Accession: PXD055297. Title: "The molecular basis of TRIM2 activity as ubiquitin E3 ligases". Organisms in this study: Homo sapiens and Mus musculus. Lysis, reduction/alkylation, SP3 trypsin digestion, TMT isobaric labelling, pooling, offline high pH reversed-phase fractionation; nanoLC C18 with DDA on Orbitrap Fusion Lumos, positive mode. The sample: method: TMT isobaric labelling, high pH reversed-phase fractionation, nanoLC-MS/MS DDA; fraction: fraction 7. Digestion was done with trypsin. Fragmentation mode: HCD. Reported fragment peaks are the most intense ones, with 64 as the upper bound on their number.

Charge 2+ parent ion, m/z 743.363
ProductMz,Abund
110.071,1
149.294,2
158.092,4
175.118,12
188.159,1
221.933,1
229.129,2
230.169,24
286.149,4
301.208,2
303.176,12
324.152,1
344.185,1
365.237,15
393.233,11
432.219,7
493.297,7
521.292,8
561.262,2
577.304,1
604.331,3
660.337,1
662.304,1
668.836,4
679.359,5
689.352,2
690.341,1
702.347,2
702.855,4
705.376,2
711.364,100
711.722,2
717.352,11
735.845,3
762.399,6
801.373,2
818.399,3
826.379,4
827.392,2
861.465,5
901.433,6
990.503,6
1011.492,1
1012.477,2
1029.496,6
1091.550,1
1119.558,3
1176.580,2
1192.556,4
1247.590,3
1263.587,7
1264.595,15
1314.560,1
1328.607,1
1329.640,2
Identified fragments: y1-NH3 = 158.092 | y1 = 175.118 | y2-NH3 = 229.129 | cleaved tag = 230.169 | y3-NH3 = 286.149 | y3 = 303.176 | a1 = 365.237 | b1 = 393.233 | y4 = 432.219 | a2 = 493.297 | b2 = 521.292 | y5 = 561.262 | b3-CH4SO = 604.331 | b4-CH4SO = 705.376 | p-CH4SO^2+ = 711.364 | y7 = 717.352 | b5-CH4SO = 762.399 | y8-NH3 = 801.373 | y8 = 818.399 | b6-CH4SO = 861.465 | y9-CH4SO = 901.433 | b7-CH4SO = 990.503 | y10-CH4SO = 1029.496 | b8-CH4SO = 1119.558
ID: [TMT6plex]-YQM[Oxidation]TGVEEGAR, probability 99%
Matched intensity: 76%
Cleavages seen: 8 of 10
Species: Mus musculus
Neutral mass: 1484.711 Da
Order taken from the database: G5-V6, G9-A10